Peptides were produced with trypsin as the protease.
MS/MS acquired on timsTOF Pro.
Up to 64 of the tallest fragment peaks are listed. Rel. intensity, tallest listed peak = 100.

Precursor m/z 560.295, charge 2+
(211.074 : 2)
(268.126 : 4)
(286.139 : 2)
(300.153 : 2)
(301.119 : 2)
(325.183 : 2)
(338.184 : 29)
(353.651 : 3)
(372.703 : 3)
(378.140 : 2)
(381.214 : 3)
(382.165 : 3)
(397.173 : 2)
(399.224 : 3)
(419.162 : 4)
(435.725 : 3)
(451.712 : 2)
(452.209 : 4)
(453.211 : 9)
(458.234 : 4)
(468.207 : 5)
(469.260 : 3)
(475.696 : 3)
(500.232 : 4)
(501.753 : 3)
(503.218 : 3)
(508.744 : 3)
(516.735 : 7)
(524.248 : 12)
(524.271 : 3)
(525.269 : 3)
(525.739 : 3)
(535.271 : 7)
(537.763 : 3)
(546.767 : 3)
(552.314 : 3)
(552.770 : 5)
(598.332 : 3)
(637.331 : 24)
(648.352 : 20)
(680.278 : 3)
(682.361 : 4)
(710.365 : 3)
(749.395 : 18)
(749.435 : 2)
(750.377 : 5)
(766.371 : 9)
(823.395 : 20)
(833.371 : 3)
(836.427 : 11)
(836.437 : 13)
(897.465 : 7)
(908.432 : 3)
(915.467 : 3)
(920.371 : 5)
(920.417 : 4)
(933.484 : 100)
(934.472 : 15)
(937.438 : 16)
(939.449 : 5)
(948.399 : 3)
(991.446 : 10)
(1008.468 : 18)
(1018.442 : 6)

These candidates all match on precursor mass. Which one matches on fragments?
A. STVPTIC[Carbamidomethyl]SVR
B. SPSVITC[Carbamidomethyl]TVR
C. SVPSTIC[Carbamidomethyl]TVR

Candidate C.

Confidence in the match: 99%
Annotation: y4+ at 535.27, y5+ at 648.35, y6+ at 749.40, y7+ at 836.43, y8+ at 933.48, y8-H2O+ at 915.47, y8-H2O++ at 458.23, internal-PST at 286.14, internal-PSTI at 399.22
Looks chimeric with: IANGELADYR (2+, m/z 561.28): y2+ at 338.18, y3+ at 453.21, y4+ at 524.25, y5+ at 637.33, y6+ at 766.37, y7+ at 823.40, y8+ at 937.44